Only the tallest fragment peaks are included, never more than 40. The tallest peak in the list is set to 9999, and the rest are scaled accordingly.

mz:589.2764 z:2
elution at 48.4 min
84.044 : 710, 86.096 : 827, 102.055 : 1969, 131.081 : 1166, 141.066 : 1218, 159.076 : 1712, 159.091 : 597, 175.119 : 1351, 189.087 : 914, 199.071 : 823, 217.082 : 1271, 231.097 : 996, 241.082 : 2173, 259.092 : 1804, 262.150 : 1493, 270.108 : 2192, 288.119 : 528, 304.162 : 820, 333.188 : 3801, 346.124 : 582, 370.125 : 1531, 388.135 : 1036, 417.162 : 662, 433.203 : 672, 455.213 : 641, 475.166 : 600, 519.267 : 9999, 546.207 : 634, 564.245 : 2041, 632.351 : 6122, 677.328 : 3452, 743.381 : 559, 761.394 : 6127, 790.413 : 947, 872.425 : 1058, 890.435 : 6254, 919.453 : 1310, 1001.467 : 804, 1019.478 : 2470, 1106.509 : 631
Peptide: ASEEEIWASR - 99%
Formula: C50H76N14O19; Theoretical neutral mass: 1176.5411 Da; Mass error: -2.4 ppm; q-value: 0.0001; From protein: Protein CHAPERONE-LIKE PROTEIN OF POR1, chloroplastic (CPP1, Q9FN50); Protein positions: 79-88; Species: Arabidopsis thaliana; Observed mass: 1176.538 Da; Specificity: one end was not made by the enzyme; Residues whose order the peaks leave open: none
Ion assignments:
mz,ion
175.119,y1+
262.150,y2+
333.188,y3+
519.267,y4+
632.351,y5+
761.394,y6+
890.435,y7+
1019.478,y8+
1106.509,y9+
159.076,b2+
288.119,b3+
417.162,b4+
546.207,b5+
743.381,y6-H2O+
872.425,y7-H2O+
1001.467,y8-H2O+
141.066,b2-H2O+
270.108,b3-H2O+
131.081,a2+
189.087,SE-CO internal
199.071,SE-H2O internal
217.082,SE internal
231.097,EE-CO internal
241.082,EE-H2O internal
259.092,EE internal
346.124,SEE internal
370.125,EEE-H2O internal
388.135,EEE internal
475.166,SEEE internal
84.044,imm E-H2O
86.096,imm L/I
102.055,imm E
159.091,imm W

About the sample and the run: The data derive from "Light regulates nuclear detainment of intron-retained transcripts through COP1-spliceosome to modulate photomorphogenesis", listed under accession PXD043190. The sample was obtained from Arabidopsis thaliana. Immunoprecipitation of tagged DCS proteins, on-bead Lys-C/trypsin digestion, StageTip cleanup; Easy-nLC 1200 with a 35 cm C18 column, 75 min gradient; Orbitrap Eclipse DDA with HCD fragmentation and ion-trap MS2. Experimental condition: genotype: DCS1 overexpression (YFP tag); treatment: immunoprecipitation bait DCS1 (YFP tag). Cleaved with trypsin. For these spectra the fragmentation method was HCD.